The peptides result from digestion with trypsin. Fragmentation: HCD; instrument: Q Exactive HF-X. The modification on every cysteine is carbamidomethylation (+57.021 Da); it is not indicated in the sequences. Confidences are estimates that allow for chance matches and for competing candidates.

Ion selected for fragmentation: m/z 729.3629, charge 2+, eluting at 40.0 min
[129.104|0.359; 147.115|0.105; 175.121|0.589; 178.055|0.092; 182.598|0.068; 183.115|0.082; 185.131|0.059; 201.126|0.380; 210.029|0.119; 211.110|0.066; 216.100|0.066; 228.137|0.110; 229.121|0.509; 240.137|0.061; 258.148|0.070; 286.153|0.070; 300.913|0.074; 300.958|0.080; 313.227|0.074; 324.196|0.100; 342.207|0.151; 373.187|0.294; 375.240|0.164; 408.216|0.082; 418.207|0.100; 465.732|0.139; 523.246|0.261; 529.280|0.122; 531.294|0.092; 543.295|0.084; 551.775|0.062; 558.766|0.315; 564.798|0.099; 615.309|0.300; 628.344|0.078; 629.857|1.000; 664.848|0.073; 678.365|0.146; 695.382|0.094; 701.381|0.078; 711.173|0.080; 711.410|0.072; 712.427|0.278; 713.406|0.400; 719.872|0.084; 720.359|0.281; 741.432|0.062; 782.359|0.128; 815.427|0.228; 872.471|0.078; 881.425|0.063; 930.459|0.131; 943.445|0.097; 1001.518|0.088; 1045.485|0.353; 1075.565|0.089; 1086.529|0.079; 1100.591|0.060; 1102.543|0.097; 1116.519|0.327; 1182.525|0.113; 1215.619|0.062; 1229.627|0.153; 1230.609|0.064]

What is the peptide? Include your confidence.
EVIAN[Deamidated]DHFINER
Assignment confidence: 99%

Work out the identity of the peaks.
175.121 is y1, 229.121 is b2, 201.126 is a2, 1045.485 is y8, 1116.519 is y9, 558.766 is y9++, 615.309 is y10++, 720.359 is prec-H2O++, 523.246 is y8++, 815.427 is y6, 342.207 is b3, 678.365 is y5, 465.732 is y7++, 930.459 is y7, 228.137 is int(IN), 418.207 is y3, 324.196 is b3-H2O, 531.294 is y4, 408.216 is y6++, 664.848 is y11++, 286.153 is y2-H2O, 211.110 is b2-H2O, 185.131 is int(IA)

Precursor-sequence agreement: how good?
Compared with the calculated m/z (729.3546), the error amounts to +11.4 ppm.

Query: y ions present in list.
y1, y3, y4, y5, y6, y7, y8, y9, y10 and y11.

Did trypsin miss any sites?
None were missed.